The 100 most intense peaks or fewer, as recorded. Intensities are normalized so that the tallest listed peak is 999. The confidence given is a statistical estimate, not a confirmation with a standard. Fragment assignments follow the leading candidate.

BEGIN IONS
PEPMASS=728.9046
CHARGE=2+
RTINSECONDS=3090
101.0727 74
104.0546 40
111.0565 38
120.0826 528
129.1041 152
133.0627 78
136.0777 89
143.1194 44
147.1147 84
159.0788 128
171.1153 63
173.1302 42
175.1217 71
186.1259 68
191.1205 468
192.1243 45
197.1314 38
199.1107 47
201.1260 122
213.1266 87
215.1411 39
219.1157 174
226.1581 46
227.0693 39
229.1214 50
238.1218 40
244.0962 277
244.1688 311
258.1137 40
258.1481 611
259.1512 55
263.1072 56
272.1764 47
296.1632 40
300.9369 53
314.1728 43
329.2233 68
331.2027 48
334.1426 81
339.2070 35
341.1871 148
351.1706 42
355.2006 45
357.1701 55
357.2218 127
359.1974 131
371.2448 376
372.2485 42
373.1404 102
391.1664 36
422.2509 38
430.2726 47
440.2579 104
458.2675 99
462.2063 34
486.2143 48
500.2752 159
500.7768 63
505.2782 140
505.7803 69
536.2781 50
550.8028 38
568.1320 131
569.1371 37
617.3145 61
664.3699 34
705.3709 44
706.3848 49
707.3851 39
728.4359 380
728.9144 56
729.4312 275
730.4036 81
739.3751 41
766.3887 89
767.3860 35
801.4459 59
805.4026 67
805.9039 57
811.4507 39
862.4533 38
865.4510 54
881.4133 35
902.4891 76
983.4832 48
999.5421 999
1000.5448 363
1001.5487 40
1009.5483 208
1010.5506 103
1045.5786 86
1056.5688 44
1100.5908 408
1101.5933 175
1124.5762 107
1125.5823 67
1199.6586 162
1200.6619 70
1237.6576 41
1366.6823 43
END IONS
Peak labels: y1 +R (175.12), y3 +PV (371.24), y5 +MD (617.31), y7 +AI (801.45), y8 +T (902.49), y9 +P (999.54), y9 2+ (500.28), y10 +T (1100.59), y10 2+ (550.80), y11 +V (1199.66), b2 +TG (159.08), b3 +V (258.15), b4 +V (357.22), b5 +T (458.27), b4-H2O (339.21), b5-H2O (440.26), a4 (329.22), a5 (430.27), imm. M (104.05), b3 M+1 (259.15), y3 M+1 (372.25), y9 2+ M+1 (500.78), y9 M+1 (1000.54), y9 M+2 (1001.55), y10 M+1 (1101.59), y11 M+1 (1200.66)
Suggested sequence: TGVVTPTAIMDPVR
Est. probability: 99%
Monoisotopic mass: 1455.7755 Da
Error: +13.1 ppm
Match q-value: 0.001
Taxon: Carnobacterium divergens
Neutral mass: 1455.795 Da
Residues the ladder does not order: T1-G2, A8-I9, M10-D11, P12-V13

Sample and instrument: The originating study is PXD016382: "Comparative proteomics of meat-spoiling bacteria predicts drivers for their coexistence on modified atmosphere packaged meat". The sample: material: bacterial cells; medium: meat simulation medium; time: exponential growth phase. Digestion: trypsin. Fragmentation was carried out by HCD, with Q Exactive HF-X as the instrument.